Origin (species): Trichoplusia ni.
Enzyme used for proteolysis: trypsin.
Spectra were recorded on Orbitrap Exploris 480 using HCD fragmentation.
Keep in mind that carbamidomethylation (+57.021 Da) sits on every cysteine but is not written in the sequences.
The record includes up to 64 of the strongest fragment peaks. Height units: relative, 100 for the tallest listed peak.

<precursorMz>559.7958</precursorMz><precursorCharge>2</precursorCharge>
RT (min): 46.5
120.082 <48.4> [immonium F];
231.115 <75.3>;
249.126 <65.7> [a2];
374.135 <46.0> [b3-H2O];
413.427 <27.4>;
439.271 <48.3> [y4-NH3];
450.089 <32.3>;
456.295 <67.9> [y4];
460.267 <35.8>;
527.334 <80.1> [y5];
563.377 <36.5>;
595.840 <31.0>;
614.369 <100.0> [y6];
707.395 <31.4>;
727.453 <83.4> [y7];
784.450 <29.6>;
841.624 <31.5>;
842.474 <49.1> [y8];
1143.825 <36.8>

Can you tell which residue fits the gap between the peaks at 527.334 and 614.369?
The spacing comes out at 87.035. That corresponds to serine (S), residue mass 87.032.

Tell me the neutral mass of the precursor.
A neutral mass of 1117.577 Da follows from (m/z − 1.00728) × 2.

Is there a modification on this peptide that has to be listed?
The answer is no.

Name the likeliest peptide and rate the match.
{"EFDLSAPLAR": "very strong"}

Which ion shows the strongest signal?
What appears at m/z 614.369 is y6, namely the last 6 residues (SAPLAR), charge 1+.

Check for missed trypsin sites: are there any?
It has none.